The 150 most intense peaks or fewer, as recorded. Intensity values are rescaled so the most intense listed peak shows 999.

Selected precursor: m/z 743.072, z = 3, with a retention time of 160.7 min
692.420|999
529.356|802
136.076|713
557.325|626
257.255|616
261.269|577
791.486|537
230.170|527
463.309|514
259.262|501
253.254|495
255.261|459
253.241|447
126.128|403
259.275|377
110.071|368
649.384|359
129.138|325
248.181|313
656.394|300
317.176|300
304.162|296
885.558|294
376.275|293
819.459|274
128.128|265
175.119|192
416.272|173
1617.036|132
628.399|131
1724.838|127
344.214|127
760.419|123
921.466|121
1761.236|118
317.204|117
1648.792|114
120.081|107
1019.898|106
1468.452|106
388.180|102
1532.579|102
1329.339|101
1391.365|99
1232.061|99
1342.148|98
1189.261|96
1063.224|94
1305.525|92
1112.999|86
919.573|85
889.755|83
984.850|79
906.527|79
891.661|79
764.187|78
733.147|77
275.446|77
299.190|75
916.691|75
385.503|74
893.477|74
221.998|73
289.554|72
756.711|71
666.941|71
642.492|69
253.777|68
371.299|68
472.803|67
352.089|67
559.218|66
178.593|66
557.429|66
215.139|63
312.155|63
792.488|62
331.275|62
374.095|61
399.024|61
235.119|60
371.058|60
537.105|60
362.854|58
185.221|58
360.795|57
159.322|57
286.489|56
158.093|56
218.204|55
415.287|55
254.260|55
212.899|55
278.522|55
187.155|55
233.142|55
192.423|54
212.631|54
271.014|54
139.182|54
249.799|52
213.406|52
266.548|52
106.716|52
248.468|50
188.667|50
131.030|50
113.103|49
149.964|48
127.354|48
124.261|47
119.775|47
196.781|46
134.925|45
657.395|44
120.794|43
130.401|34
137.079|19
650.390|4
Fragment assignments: 376.275 (y1), 463.309 (y2), 649.384 (y3), 317.204 (b1), 416.272 (b2), 529.356 (b3), 692.420 (b4), 791.486 (b5), 760.419 (y4-NH3), 136.076 (imm. Y), 230.170 (tag ion), 126.128 (reporter ion), 128.128 (reporter ion), 129.138 (reporter ion), 137.079 (imm. Y 13C), 650.390 (y3 13C), 792.488 (b5 13C)
Best candidate: (tmt)-SVLYVLTDSQDQWSK(tmt) 0.99
Chemical formula: C95[13C]8H161N21[15N]2O31
Cleavages seen: 8 of 14
Protein: Integrin alpha FG-GAP repeat containing protein 1 (MGAL_10B053781, A0A8B6ETJ4)
Protein positions: 326-340
Taxon: Mytilus galloprovincialis
Measured neutral mass: 2226.194 Da
Order not fixed by the main ion series: L6-Q12

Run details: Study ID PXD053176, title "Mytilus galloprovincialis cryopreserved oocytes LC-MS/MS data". Source species: Mytilus galloprovincialis. Recorded for this sample: material: oocytes; multiplexed conditions: seawater control, DMSO 1.5 M, ethylene glycol 1.5 M, each cryoprotectant with flash freezing or monitored slow freezing; fraction: 6. Digest: trypsin. MS used: LTQ Orbitrap Elite.